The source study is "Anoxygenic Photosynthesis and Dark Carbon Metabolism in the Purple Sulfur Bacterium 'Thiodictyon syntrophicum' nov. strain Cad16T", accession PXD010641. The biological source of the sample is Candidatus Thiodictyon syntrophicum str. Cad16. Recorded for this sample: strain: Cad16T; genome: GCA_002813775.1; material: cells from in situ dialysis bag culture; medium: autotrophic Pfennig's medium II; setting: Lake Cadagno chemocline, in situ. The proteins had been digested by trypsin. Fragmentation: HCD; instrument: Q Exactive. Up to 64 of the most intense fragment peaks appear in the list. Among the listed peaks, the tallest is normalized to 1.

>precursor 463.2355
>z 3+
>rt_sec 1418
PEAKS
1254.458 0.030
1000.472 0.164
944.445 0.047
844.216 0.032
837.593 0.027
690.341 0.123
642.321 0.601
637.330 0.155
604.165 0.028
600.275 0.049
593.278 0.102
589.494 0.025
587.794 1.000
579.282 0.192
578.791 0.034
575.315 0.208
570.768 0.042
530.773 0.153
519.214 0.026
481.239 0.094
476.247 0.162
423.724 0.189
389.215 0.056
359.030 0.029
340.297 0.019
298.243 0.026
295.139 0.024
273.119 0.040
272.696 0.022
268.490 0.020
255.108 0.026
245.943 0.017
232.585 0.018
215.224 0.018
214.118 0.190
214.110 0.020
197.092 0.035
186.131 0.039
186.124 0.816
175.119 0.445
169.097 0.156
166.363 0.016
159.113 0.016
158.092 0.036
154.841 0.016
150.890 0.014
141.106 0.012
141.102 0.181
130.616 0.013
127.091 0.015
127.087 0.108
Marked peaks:
* 158.092 = y1-17
* 175.119 = y1
* 186.124 = a2
* 197.092 = b2-17
* 214.118 = b2
* 273.119 = y2-17
* 389.215 = y3
* 423.724 = y7(2+)
* 476.247 = y4
* 481.239 = y8(2+)
* 530.773 = y9(2+)
* 575.315 = y5
* 578.791 = y10-18(2+)
* 579.282 = y10-17(2+)
* 587.794 = y10(2+)
* 637.330 = y11(2+)
* 690.341 = y6
* 944.445 = y8-17
Candidates:
1) NVNVDRDVSVDR (confidence 99%)
Modified residues: none; Formula: C55H94N20O22; Explained intensity: 67%; Cleavages seen: 10 of 11; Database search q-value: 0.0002; Protein match: Uncharacterized protein (THSYN_31835, A0A2K8UJ11); Species: Candidatus Thiodictyon; Observed mass: 1386.685 Da